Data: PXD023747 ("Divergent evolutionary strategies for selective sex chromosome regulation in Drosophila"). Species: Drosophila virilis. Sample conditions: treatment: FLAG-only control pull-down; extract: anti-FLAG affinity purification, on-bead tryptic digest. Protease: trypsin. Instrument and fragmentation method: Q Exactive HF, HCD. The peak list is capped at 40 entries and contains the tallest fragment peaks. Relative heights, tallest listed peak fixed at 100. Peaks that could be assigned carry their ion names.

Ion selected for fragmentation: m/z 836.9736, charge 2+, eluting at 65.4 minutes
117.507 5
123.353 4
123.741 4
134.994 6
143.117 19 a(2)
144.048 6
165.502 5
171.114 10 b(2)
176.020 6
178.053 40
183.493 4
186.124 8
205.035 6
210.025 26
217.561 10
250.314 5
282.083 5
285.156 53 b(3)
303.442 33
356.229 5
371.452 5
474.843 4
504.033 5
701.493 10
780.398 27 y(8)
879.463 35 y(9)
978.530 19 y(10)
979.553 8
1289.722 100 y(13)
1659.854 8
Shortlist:
  GLNVPTLVVGGGGYTLR (probable, 90%)
Elemental formula: C75H125N21O22 | Mass error: +1.1 ppm | Explained intensity: 54% | Protein's organism: Drosophila virilis | Measured neutral mass: 1671.933 Da